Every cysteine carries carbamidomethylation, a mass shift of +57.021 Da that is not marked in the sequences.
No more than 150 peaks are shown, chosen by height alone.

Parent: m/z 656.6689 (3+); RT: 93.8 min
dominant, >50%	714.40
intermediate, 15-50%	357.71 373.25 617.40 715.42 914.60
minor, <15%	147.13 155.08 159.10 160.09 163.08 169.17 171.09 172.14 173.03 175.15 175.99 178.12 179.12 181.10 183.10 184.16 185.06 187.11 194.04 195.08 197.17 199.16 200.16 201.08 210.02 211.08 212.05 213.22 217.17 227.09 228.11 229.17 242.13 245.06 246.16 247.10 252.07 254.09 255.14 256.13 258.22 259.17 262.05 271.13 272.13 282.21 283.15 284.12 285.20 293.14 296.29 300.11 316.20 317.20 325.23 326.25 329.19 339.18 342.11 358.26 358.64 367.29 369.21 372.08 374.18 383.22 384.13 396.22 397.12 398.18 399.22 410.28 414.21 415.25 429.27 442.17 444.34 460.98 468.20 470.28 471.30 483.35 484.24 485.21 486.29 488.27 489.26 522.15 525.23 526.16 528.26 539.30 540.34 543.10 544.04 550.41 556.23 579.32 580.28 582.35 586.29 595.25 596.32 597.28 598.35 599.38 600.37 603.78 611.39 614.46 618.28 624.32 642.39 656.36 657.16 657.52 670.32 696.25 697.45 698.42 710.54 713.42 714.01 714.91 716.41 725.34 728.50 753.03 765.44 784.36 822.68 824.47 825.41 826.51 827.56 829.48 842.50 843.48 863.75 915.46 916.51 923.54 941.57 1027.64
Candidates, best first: {"GGLGEEVAEVLSIPEDTPR": "firm, 99%"}
Modifications: none | Elemental formula: C84H138N22O32 | Precursor error: +0.1 ppm | Intensity explained: 31% | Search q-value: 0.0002 | Observed mass: 1966.985 Da
Annotated peaks:
mz,ion
357.71,y6^2
373.25,y3
374.18,y3 M+1
488.27,y4
489.26,y4 M+1
617.40,y5
618.28,y5 M+1
642.39,b7
714.40,y6
827.56,y7
842.50,b9 or y15^2
914.60,y8
915.46,y8 M+1
941.57,b10
1027.64,y9

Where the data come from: Digestion enzyme: trypsin. Fragmentation | HCD. Low-resolution MS/MS; allow 0.5 m/z on fragment masses.